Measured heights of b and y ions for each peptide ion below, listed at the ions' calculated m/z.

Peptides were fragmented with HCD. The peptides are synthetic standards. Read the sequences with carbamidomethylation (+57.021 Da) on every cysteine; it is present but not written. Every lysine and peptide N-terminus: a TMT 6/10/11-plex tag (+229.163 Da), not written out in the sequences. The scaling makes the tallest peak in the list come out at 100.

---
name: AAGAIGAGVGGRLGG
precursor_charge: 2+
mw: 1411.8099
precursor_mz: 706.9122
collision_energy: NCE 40
mz: [133.061, 246.145, 301.207, 372.244, 402.246, 429.266, 459.267, 500.303, 516.289, 584.343, 613.387, 615.357, 640.885, 669.396, 670.409, 672.379, 741.446, 743.416, 798.467, 800.437, 897.536, 913.521, 954.557, 984.559, 1011.578, 1041.580, 1112.617]
intensity: [3, 11, 96, 44, 5, 53, 7, 100, 14, 24, 43, 6, 2, 4, 44, 14, 30, 12, 62, 42, 14, 19, 6, 10, 6, 28, 35]
annotation: ["y2", "y3", "b1", "b2", "y4", "b3", "y5", "b4", "y6", "b12^2", "b5", "y7", "b13^2", "b14^2", "b6", "y8", "b7", "y9", "b8", "y10", "b9", "y11", "b10", "y12", "b11", "y13", "y14"]

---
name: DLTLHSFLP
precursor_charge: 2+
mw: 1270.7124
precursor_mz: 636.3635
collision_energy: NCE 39
mz: [116.071, 229.155, 345.197, 405.240, 448.756, 458.281, 522.290, 559.329, 578.832, 672.413, 809.472, 896.504]
intensity: [7, 4, 3, 77, 100, 4, 11, 23, 4, 74, 5, 3]
annotation: ["y1", "y2", "b1", "b5^2", "b6^2", "b2", "b7^2", "b3", "b8^2", "b4", "b5", "b6"]

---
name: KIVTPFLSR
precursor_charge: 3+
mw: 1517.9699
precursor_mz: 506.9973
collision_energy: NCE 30
mz: [175.119, 262.151, 294.218, 310.182, 350.760, 360.706, 375.235, 400.294, 450.818, 499.344, 522.303, 572.878, 587.428, 619.356, 629.420, 672.936, 700.512, 720.404, 799.581, 819.472, 900.628, 932.556, 1144.749]
intensity: [67, 6, 53, 10, 62, 3, 4, 100, 98, 2, 4, 73, 3, 38, 43, 32, 2, 31, 3, 18, 6, 14, 2]
annotation: ["y1", "y2", "b1^2", "y5^2", "b2^2", "y6^2", "y3", "b3^2", "b4^2", "b5^2", "y4", "b6^2", "b1", "y5", "b7^2", "b8^2", "b2", "y6", "b3", "y7", "b4", "y8", "b6"]

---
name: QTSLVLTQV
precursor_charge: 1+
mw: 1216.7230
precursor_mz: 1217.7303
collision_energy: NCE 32
mz: [246.145, 347.193, 358.229, 459.276, 546.308, 659.393, 758.461, 871.545, 972.593, 1100.651]
intensity: [1, 1, 23, 14, 37, 84, 100, 55, 23, 10]
annotation: ["y2", "y3", "b1", "b2", "b3", "b4", "b5", "b6", "b7", "b8"]

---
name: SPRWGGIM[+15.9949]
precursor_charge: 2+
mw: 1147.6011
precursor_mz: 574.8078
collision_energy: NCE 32
mz: [166.053, 279.137, 317.202, 336.159, 378.721, 393.180, 435.743, 492.285, 570.356, 579.260, 832.413, 870.478]
intensity: [75, 13, 44, 3, 7, 3, 36, 100, 13, 7, 41, 15]
annotation: ["y1", "y2", "b1", "y3", "b4^2", "y4", "b6^2", "b7^2", "b3", "y5", "y7", "b6"]

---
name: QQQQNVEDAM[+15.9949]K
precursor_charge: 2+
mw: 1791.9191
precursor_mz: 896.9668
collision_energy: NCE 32
mz: [358.229, 376.276, 486.287, 523.311, 594.348, 614.346, 709.375, 742.405, 838.418, 856.447, 937.486, 955.516, 1084.558, 1179.588, 1199.585, 1270.623, 1435.705]
intensity: [37, 21, 16, 5, 42, 21, 11, 11, 5, 100, 11, 21, 16, 11, 63, 11, 11]
annotation: ["b1", "y1", "b2", "y2", "y3", "b3", "y4", "b4", "y5", "b5", "y6", "b6", "b7", "y8", "b8", "b9", "y10"]

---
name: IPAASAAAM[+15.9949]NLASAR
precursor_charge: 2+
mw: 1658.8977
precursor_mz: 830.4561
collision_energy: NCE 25
mz: [175.119, 333.188, 343.254, 404.225, 511.344, 582.381, 631.352, 659.333, 669.413, 740.450, 778.388, 811.488, 849.425, 882.525, 920.462, 991.499, 1078.531, 1149.568, 1220.605, 1256.687, 1317.658, 1485.793]
intensity: [3, 1, 100, 1, 3, 4, 1, 16, 2, 2, 1, 2, 2, 2, 3, 2, 4, 3, 1, 1, 68, 1]
annotation: ["y1", "y3", "b1", "y4", "b3", "b4", "y6", "y14^2", "b5", "b6", "y7", "b7", "y8", "b8", "y9", "y10", "y11", "y12", "y13", "b11", "y14", "b14"]

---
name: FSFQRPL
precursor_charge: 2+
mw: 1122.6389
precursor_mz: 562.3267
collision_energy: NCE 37
mz: [132.102, 229.155, 377.239, 385.256, 448.253, 464.271, 496.779, 513.314, 611.339, 660.383, 739.398, 747.415, 895.499]
intensity: [3, 77, 24, 6, 100, 42, 7, 4, 44, 10, 35, 28, 10]
annotation: ["y1", "y2", "b1", "y3", "b5^2", "b2", "b6^2", "y4", "b3", "y5", "b4", "y6", "b5"]

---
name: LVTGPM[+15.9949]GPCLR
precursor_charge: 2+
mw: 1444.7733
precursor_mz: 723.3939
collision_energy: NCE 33
mz: [175.119, 288.203, 343.254, 442.323, 543.370, 545.286, 600.392, 602.308, 844.480, 846.396, 901.501, 903.418, 1004.465, 1103.534]
intensity: [35, 5, 100, 64, 30, 6, 30, 14, 7, 3, 6, 8, 8, 6]
annotation: ["y1", "y2", "b1", "b2", "b3", "y4", "b4", "y5", "b6", "y7", "b7", "y8", "y9", "y10"]

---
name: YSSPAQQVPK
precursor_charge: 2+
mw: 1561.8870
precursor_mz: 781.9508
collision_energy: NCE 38
mz: [376.276, 393.234, 473.328, 480.266, 567.298, 572.397, 700.456, 735.387, 828.514, 863.446, 991.505, 996.604, 1083.636, 1090.573, 1170.668]
intensity: [10, 17, 100, 16, 20, 9, 3, 7, 2, 9, 16, 5, 1, 10, 2]
annotation: ["y1", "b1", "y2", "b2", "b3", "y3", "y4", "b5", "y5", "b6", "b7", "y7", "y8", "b8", "y9"]